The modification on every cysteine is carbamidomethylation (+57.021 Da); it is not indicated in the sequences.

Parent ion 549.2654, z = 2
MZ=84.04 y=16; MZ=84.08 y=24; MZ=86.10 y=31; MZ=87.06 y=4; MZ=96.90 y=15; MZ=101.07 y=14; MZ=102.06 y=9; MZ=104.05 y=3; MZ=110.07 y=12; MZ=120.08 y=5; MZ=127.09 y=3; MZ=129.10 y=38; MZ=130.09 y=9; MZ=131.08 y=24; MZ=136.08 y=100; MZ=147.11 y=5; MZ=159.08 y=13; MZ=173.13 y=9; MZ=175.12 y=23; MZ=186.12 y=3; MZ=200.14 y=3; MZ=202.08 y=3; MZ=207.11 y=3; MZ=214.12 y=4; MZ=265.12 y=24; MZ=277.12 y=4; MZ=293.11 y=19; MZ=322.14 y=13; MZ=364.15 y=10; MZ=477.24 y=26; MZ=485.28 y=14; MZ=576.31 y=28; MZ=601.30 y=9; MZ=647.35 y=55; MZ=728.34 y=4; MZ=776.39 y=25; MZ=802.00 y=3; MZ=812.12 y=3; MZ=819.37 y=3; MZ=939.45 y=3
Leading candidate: SAYEAVTNSR
Match confidence: 0.99
Molecular formula: C45H72N14O18
Calculated monoisotopic mass: 1096.5149 Da
Precursor mass error: +1.2 ppm
Precursor neutral mass: 1096.516 Da
Identified fragments: 175.12 y1; 477.24 y4; 576.31 y5; 647.35 y6; 776.39 y7; 939.45 y8; 159.08 b2; 322.14 b3; 131.08 a2; 202.08 internal NS; 265.12 internal YE-CO; 293.11 internal YE; 364.15 internal AYE; 84.04 E-H2O immonium; 87.06 N immonium; 102.06 E immonium; 136.08 Y immonium

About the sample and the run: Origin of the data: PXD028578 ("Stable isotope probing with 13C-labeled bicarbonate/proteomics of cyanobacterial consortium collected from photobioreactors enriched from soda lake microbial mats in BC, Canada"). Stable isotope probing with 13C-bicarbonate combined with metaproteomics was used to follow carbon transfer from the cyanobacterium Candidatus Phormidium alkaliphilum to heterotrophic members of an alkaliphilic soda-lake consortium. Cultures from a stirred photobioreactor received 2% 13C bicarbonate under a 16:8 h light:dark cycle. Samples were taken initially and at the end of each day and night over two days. Sample conditions: organism: cyanobacterial consortium (Candidatus Phormidium alkaliphilum with heterotrophic bacteria); material: cell pellet; treatment: 13C-bicarbonate (2% 13C); setting: stirred photobioreactor, 16:8 h light:dark. The digesting enzyme was trypsin. Instrument: Q Exactive; fragmentation: HCD.